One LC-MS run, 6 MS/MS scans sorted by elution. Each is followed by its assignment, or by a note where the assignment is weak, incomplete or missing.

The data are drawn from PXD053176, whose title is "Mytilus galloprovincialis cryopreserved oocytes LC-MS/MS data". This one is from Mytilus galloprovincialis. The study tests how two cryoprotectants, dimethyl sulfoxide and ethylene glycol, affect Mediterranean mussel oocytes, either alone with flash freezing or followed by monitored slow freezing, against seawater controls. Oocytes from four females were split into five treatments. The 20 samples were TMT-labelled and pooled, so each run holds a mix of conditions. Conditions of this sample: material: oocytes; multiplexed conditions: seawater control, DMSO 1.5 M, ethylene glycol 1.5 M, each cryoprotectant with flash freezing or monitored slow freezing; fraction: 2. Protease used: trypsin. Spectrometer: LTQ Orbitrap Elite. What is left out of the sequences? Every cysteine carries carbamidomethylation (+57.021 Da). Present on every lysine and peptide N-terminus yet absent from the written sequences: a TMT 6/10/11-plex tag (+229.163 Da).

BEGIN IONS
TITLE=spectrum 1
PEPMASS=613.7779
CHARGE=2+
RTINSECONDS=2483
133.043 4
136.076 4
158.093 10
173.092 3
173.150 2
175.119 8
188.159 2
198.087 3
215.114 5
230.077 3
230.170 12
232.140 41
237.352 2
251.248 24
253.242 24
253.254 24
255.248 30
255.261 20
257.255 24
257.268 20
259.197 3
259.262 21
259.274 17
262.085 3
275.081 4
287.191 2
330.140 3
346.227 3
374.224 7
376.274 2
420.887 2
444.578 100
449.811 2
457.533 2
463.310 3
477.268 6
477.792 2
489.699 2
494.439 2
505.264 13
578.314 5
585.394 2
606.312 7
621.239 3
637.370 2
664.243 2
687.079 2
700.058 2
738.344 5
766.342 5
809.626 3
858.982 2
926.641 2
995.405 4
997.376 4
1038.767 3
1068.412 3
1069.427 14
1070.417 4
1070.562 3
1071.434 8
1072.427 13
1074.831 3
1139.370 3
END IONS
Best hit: GSMTCNDGR - highly likely, 95%
Peak identities: imm C(cam) 133.04 | y1-NH3 158.09 | y1 175.12 | y2-NH3 215.11 | whole tag 230.17 | y2 232.14 | a1 259.20 | b1 287.19 | y3-NH3 330.14 | a2 346.23 | b2 374.22 | a3 477.27 | b3 505.26 | a4 578.31 | b4 606.31 | y5 621.24 | a5 738.34 | b5 766.34 | b7 995.41

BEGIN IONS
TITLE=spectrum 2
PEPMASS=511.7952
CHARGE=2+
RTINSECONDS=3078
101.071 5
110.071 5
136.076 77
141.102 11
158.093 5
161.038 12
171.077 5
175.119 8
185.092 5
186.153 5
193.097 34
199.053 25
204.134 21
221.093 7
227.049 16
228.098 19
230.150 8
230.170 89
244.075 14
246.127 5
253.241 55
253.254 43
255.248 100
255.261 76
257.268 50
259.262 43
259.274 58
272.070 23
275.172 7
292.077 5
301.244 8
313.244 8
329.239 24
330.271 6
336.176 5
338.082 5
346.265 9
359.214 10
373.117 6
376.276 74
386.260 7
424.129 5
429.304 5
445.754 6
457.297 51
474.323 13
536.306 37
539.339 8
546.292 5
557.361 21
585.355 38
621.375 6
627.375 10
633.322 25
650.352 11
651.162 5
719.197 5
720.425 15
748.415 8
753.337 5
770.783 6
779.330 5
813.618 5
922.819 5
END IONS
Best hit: none found

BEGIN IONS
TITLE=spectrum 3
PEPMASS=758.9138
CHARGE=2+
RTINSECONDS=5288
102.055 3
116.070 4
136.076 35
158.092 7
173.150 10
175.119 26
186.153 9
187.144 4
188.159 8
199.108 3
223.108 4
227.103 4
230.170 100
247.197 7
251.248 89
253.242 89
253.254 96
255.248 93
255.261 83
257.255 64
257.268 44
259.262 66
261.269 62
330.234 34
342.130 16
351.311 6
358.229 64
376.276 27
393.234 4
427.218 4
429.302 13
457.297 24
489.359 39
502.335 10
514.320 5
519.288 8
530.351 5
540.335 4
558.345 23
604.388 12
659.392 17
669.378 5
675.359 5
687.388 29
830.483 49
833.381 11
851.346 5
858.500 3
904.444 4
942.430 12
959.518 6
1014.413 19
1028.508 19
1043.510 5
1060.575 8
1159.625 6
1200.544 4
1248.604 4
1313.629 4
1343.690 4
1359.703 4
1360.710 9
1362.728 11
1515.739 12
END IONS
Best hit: GNEESSPLLVSR - less likely, 30%
Peak identities: imm E 102.06 | y1-NH3 158.09 | y1 175.12 | whole tag 230.17 | b6 833.38 | y8 858.50 | b8 1043.51
Likely co-fragmented peptide: QVTEPEDIK, charge 2, m/z 758.94; its peaks: y1 376.28 | b2 457.30 | y2 489.36 | b3 558.35 | y3 604.39 | b4 687.39 | y5 830.48 | y6 959.52 | b7 1028.51 | y7 1060.58

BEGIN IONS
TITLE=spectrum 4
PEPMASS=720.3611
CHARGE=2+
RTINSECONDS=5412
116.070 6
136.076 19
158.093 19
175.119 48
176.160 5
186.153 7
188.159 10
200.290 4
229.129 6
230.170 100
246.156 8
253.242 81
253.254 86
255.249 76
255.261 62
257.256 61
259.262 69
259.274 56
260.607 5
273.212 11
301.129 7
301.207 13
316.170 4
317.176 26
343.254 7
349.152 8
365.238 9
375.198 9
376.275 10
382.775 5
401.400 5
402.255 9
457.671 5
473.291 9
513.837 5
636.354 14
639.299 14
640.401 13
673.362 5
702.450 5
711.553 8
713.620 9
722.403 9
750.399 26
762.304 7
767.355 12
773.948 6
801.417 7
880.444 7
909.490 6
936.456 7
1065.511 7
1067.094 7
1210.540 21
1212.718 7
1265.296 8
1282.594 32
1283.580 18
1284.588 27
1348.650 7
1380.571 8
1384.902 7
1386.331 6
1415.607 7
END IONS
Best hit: ATAYNWEAER - highly likely, 85%
Peak identities: imm Y 136.08 | y1-NH3 158.09 | y1 175.12 | whole tag 230.17 | a1 273.21 | b1 301.21 | y3 375.20 | b2 402.26 | b3 473.29 | b4 636.35 | a5 722.40 | b5 750.40 | b7 1065.51

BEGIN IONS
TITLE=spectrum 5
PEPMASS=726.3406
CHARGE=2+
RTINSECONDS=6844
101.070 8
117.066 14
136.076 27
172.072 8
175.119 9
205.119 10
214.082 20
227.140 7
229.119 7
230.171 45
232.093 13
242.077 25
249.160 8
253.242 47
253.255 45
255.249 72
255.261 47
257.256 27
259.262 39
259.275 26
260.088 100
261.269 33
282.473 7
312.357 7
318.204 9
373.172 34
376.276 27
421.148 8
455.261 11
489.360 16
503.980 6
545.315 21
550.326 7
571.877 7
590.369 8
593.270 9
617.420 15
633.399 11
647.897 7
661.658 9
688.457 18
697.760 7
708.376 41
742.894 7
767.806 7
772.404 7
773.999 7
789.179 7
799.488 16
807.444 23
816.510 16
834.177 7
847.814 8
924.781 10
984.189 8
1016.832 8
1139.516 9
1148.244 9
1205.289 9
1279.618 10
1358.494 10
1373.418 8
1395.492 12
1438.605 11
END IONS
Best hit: no reliable match

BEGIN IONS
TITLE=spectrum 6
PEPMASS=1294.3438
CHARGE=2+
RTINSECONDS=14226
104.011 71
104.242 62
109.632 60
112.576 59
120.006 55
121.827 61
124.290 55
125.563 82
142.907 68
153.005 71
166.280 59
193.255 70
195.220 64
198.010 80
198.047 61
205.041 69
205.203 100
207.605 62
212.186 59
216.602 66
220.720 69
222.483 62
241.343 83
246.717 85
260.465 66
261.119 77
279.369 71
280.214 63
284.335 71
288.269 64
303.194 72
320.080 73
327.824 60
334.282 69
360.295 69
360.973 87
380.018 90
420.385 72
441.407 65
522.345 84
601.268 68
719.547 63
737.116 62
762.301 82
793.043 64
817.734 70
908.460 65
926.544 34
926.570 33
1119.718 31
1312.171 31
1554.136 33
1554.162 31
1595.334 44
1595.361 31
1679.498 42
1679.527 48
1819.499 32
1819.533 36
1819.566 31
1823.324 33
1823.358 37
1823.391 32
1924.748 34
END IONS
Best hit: no confident match